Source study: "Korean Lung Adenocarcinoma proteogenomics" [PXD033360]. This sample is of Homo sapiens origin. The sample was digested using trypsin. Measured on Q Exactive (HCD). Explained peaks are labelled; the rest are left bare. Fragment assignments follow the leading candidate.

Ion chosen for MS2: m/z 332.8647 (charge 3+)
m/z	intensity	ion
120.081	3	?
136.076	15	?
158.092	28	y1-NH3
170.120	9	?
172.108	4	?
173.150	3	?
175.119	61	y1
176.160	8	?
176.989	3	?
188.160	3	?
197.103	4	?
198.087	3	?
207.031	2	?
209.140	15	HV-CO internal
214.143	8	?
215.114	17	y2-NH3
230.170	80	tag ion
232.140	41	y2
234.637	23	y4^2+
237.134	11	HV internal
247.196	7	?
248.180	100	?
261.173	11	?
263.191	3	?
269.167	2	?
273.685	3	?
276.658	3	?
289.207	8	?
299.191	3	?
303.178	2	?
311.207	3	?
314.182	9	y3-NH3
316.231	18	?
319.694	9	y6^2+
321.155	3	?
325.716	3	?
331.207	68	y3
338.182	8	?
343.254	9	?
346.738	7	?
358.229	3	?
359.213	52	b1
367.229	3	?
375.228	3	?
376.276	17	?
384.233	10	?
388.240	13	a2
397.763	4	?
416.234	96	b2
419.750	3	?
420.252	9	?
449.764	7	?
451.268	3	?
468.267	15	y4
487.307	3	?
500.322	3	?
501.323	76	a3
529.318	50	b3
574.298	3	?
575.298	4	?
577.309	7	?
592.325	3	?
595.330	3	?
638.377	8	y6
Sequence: (tmt)-EGLHVGR (confidence 99%)
Mass error: +0.8 ppm
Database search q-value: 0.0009
Measured neutral mass: 995.572 Da